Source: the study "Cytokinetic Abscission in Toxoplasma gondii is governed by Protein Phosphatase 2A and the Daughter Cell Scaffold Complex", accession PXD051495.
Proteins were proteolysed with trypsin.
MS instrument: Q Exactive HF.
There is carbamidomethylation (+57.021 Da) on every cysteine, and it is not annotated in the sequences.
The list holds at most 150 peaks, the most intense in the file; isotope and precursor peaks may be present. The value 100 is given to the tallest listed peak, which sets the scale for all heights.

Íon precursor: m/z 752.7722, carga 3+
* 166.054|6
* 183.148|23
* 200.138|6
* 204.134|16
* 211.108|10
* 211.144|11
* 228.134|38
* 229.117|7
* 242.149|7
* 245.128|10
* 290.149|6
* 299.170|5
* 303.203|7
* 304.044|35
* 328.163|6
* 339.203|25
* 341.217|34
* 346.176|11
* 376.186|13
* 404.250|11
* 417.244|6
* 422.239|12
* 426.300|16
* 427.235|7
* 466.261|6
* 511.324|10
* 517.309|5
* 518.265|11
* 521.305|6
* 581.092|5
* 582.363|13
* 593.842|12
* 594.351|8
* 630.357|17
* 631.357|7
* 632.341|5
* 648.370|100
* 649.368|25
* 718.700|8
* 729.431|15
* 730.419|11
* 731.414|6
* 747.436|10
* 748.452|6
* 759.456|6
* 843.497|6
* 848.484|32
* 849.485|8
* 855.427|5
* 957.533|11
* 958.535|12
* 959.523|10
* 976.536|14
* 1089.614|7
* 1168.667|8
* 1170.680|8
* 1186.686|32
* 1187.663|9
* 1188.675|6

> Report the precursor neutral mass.
2255.295 Da, i.e. (m/z − 1.00728) × 3.

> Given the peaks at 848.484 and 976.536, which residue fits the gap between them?
The gap comes to 128.052. The residue that fits is glutamine (Q), residue mass 128.059.

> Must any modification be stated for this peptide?
Negative.

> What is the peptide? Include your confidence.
{"VQLVAAFLDLPLQTVPFTVGK": "99%"}

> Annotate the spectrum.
[(183.15, "internal LP-CO"), (200.14, "a2"), (204.13, "y2"), (211.11, "b2-NH3"), (211.14, "internal LP"), (228.13, "b2"), (229.12, "internal LD"), (242.15, "internal QL"), (245.13, "internal PF"), (290.15, "internal AAF"), (303.20, "y3"), (328.16, "internal PFT-H2O"), (339.20, "internal PLQ"), (341.22, "b3"), (346.18, "internal PFT"), (376.19, "internal FLD"), (404.25, "y4"), (511.32, "b5"), (582.36, "b6"), (593.84, "y11^2"), (630.36, "y6-H2O"), (631.36, "y6-H2O iso1"), (648.37, "y6"), (649.37, "y6 iso1"), (729.43, "b7"), (730.42, "y7-NH3"), (747.44, "y7"), (848.48, "y8"), (849.49, "y8 iso1"), (957.53, "b9"), (958.54, "y18^2"), (959.52, "y9-NH3"), (976.54, "y9"), (1089.61, "y10"), (1168.67, "y11-H2O"), (1186.69, "y11")]

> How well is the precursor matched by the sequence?
The deviation from the calculated m/z of 752.7716 is +0.8 ppm.

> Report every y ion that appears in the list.
y2, y3, y4, y6, y7, y8, y9, y10, y11 and y18.